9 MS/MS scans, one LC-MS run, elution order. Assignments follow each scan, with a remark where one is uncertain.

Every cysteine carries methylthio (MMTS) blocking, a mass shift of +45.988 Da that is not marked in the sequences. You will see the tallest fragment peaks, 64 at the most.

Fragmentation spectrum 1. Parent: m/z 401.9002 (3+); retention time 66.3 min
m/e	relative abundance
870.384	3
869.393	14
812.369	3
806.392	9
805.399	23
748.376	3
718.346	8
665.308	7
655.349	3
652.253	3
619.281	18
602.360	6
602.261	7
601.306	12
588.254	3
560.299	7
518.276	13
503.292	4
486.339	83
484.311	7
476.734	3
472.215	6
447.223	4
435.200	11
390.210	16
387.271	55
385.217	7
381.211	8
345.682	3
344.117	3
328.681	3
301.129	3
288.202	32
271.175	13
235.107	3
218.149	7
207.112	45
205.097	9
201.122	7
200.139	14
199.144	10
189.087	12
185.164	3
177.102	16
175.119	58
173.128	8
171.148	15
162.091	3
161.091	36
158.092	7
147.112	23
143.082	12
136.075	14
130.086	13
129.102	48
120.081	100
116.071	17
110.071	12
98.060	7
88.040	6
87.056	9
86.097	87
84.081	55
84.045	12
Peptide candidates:
#1 FKGNN(deam)GVVVLR - 0.70
#2 FKGN(deam)NGVVVLR - 0.25
Neutral mass: 1202.679 Da
Peak assignments (first sequence): 84.081 -> Imm-K-NH3 | 86.097 -> Imm-L/I | 87.056 -> Imm-N | 120.081 -> Imm-F | 158.092 -> y1-NH3 | 171.148 -> internal VV-CO | 175.119 -> y1 | 199.144 -> internal VV | 271.175 -> y2-NH3 | 288.202 -> y2 | 344.117 -> internal GNN(deam)G | 387.271 -> y3 | 486.339 -> y4 | 602.261 -> b6-NH3 | 619.281 -> b6 | 718.346 -> b7

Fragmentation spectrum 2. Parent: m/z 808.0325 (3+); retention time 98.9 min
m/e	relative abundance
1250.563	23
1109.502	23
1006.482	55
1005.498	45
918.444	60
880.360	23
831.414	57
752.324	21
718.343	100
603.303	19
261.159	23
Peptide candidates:
#1 IFVM(ox)EDEYQGSTSSIDEAEVR selected as M+1 - 0.90
Modifications: oxidation on M4; Molecular formula: C102H157N25O41S; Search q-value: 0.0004; Neutral mass: 2421.076 Da (M+1 peak)
Peak assignments: 261.159 -> b2 | 603.303 -> y5 | 718.343 -> y6 | 831.414 -> y7 | 880.360 -> b7 | 918.444 -> y8 | 1005.498 -> y9 | 1250.563 -> y12

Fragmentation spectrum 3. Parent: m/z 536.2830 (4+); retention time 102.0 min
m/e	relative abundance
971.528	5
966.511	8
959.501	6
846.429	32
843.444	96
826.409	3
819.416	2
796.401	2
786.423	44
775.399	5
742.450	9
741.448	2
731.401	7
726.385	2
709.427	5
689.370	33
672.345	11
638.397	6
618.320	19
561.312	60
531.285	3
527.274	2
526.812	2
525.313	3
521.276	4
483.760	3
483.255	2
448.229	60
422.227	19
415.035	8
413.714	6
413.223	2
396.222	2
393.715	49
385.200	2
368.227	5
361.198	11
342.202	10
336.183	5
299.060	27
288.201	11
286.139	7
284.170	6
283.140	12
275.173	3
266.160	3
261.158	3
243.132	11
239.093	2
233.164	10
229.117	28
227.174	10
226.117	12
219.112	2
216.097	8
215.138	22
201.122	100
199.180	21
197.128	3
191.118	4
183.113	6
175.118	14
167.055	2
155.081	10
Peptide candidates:
#1 EIDVILDDMIEKVPDQIR selected as M+1 - 0.30
Neutral mass: 2141.103 Da (M+1 peak)
Peak assignments: 175.118 -> y1 | 215.138 -> a2 | 243.132 -> b2 | 288.201 -> y2 | 483.760 -> y8-H2O 2+ | 531.285 -> y4 | 672.345 -> y11 2+

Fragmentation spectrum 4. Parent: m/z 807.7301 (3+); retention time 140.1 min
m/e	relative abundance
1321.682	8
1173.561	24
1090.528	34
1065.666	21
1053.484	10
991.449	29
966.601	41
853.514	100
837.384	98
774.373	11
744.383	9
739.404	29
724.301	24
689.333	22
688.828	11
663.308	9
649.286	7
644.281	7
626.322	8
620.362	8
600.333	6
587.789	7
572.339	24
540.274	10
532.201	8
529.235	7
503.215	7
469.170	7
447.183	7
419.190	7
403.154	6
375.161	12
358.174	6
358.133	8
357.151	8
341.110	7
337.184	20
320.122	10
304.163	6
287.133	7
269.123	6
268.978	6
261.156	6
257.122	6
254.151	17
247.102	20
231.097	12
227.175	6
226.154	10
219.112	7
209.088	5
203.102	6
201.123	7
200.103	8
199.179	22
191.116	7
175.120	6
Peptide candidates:
#1 ARTS(ph)LDLPGVTNAASLIGTQQNN - 0.65
#2 ART(ph)SLDLPGVTNAASLIGTQQNN - 0.20
Neutral mass: 2420.168 Da
Peak assignments (first sequence): 247.102 -> y2 | 254.151 -> internal PGV | 257.122 -> internal NAA | 269.123 -> internal TNA-H2O | 287.133 -> internal TNA | 357.151 -> y3-H2O | 358.133 -> y3-NH3 | 375.161 -> y3 | 419.190 -> b7 2+ | 503.215 -> y4 | 540.274 -> internal PGVTNA | 587.789 -> b11-NH3 2+ | 626.322 -> b6-H3PO4 | 688.828 -> b13 2+ | 724.301 -> b6 | 739.404 -> b7-H3PO4 | 774.373 -> y7 | 837.384 -> b7 | 991.449 -> b9 | 1090.528 -> b10 | 1173.561 -> b11-H2O

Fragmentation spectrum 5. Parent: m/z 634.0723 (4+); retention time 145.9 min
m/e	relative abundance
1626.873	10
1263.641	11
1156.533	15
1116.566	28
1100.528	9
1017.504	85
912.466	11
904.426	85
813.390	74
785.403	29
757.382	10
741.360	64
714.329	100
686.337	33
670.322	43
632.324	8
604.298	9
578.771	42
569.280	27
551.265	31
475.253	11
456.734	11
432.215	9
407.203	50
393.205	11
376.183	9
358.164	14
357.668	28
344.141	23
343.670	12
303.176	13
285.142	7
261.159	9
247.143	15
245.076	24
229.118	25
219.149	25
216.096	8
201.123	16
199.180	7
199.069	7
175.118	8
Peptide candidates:
#1 HREGAYVVEDLFVLYATHEQR selected as M+1 - 0.99
Modifications: none; Molecular formula: C114H170N32O34; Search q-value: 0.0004; Neutral mass: 2532.260 Da (M+1 peak)
Peak assignments: 175.118 -> y1 | 201.123 -> internal VE-CO | 219.149 -> internal FV-CO | 229.118 -> internal VE | 245.076 -> internal ED | 247.143 -> internal FV | 261.159 -> internal LF | 285.142 -> y4 2+ | 303.176 -> y2 | 344.141 -> internal VED | 357.668 -> b6 2+ | 376.183 -> internal DLF | 407.203 -> b7 2+ | 432.215 -> y3 | 456.734 -> b8 2+ | 475.253 -> internal DLFV | 551.265 -> b5 | 569.280 -> y4 | 578.771 -> b10 2+ | 632.324 -> y10 2+ | 670.322 -> y5 | 686.337 -> a6 | 714.329 -> b6 | 741.360 -> y6 | 785.403 -> a7 | 813.390 -> b7 | 904.426 -> y7 | 912.466 -> b8 | 1017.504 -> y8 | 1116.566 -> y9 | 1156.533 -> b10 | 1263.641 -> y10

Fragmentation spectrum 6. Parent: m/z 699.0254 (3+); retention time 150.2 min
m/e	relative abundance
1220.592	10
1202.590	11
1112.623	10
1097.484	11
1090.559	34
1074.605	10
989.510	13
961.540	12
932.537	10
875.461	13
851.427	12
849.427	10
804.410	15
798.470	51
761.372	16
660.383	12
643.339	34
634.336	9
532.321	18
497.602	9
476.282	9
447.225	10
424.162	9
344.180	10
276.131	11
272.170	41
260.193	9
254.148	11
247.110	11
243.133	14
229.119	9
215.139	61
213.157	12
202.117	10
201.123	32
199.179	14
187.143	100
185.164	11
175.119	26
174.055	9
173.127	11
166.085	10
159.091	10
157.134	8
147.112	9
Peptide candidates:
#1 VM(ox)SLWQLETNSQQFLPR selected as M+2 - 0.99
Modifications: oxidation on M2; Molecular formula: C93H145N25O28S; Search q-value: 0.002; Neutral mass: 2094.054 Da (M+2 peak)
Peak assignments: 159.091 -> Imm-W | 175.119 -> y1 | 247.110 -> b2 | 272.170 -> y2 | 344.180 -> internal LET | 447.225 -> b4 | 532.321 -> y4 | 660.383 -> y5 | 761.372 -> b6 | 875.461 -> y7 | 989.510 -> y8 | 1090.559 -> y9 | 1202.590 -> y10-NH3

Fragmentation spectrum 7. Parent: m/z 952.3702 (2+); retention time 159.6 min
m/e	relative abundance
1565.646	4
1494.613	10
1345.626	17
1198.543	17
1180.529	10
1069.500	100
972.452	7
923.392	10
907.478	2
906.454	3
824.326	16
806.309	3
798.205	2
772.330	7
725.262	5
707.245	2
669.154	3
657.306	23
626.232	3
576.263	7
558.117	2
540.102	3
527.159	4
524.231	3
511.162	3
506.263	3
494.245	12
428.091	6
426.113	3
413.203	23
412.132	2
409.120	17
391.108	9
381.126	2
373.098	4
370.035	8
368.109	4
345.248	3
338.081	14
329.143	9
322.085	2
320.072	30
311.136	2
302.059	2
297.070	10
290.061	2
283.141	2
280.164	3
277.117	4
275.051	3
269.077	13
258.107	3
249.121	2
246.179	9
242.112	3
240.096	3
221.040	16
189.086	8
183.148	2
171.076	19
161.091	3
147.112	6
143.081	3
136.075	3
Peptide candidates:
#1 STCACFEPSLDYCVVK selected as M+1 - 0.99
Modifications: only the fixed ones; Molecular formula: C79H123N17O25S6; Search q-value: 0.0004; Neutral mass: 1902.726 Da (M+1 peak)
Peak assignments: 136.075 -> Imm-Y | 147.112 -> y1 | 161.091 -> a2 | 171.076 -> b2-H2O | 189.086 -> b2 | 221.040 -> internal CA | 246.179 -> y2 | 249.121 -> internal FE-CO | 269.077 -> internal CF-CO | 277.117 -> internal FE | 297.070 -> internal CF | 320.072 -> b3-H2O | 322.085 -> internal TCA | 338.081 -> b3 | 345.248 -> y3 | 368.109 -> internal ACF | 370.035 -> internal CAC | 381.126 -> a4 | 391.108 -> b4-H2O | 409.120 -> b4 | 412.132 -> internal YCV | 413.203 -> internal PSLD | 426.113 -> internal CFE | 428.091 -> internal DYC | 494.245 -> y4 | 527.159 -> internal DYCV | 540.102 -> b5-H2O | 558.117 -> b5 | 576.263 -> internal PSLDY | 657.306 -> y5 | 725.262 -> internal PSLDYC | 772.330 -> y6 | 972.452 -> y8 | 1069.500 -> y9 | 1180.529 -> y10-H2O | 1198.543 -> y10 | 1345.626 -> y11 | 1494.613 -> y12 | 1565.646 -> y13

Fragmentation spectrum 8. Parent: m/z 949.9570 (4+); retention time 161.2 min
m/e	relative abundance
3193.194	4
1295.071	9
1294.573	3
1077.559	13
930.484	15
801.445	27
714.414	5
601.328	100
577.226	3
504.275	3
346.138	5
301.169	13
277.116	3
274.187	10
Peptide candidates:
#1 ANFDEFESALNNKNDLVHCPSITLFESIPTEVR selected as M+1 - 0.85
Modifications: only the fixed ones; Molecular formula: C166H255N43O55S2; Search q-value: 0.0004; Neutral mass: 3795.799 Da (M+1 peak)
Peak assignments: 274.187 -> y2 | 277.116 -> internal EF | 301.169 -> y5 2+ | 504.275 -> y4 | 577.226 -> b5 | 601.328 -> y5 | 714.414 -> y6 | 801.445 -> y7 | 930.484 -> y8 | 1077.559 -> y9 | 1294.573 -> b23-H2O 2+ | 1295.071 -> b23-NH3 2+

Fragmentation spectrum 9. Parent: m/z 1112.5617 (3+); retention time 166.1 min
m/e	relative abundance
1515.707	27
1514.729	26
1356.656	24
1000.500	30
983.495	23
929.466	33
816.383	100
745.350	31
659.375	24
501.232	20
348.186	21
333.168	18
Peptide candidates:
#1 IITLAM(ox)PTTESLAEVYASADQLAIASFYNSK selected as M+1 - 0.90
Modifications: oxidation on M6; Molecular formula: C149H236N34O50S; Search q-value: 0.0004; Neutral mass: 3334.663 Da (M+1 peak)
Peak assignments: 348.186 -> y3 | 659.375 -> b6 | 745.350 -> y6 | 816.383 -> y7 | 929.466 -> y8 | 1000.500 -> y9 | 1356.656 -> y12 | 1514.729 -> y14

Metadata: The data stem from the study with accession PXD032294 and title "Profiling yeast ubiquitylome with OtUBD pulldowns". Material from Saccharomyces cerevisiae was analysed. Sample conditions: material: whole cell lysate, affinity pulldown eluate; medium: YPD; time: mid-exponential phase. Proteins were proteolysed with trypsin. Tandem mass spectra were obtained on Q Exactive.